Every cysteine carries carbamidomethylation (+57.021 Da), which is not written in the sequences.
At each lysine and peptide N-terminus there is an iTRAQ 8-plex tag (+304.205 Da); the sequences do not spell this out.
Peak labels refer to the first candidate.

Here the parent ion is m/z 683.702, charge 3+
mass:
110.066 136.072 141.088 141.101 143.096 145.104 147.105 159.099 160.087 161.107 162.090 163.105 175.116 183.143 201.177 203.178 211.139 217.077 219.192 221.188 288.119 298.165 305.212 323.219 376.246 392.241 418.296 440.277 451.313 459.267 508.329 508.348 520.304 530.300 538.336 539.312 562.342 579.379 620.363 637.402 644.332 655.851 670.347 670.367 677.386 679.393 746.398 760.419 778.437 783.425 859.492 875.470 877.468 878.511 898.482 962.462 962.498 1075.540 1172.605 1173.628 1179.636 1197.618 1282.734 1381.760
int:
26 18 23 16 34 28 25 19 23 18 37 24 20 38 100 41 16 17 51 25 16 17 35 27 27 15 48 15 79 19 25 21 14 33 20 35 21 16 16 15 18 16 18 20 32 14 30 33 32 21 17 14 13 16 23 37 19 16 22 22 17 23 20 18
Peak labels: 175.12 is y1, 288.12 is int. SEA, 305.21 is whole tag, 418.30 is b1, 459.27 is y4, 530.30 is y5, 562.34 is b3, 677.39 is b4, 760.42 is b5-H2O, 778.44 is b5, 859.49 is b6-H2O, 962.46 is y9, 1075.54 is y10, 1172.61 is y11
Candidate: ISGDTVPLSESEAGVQR
Probability correct: 99%
Molecular formula: C79[13C]7H145N24[15N]O32 | Matched intensity: 23% | Stretches of unproven order: S2-G3, S9-E12, G14-Q16

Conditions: The sample is from Arachis hypogaea. The sample: run type: fraction series; material: shell; extract: high-pH reversed-phase peptide fraction; itraq channels: mixed treatment conditions. Protein cleavage by trypsin. The mass spectrometer was TripleTOF 5600.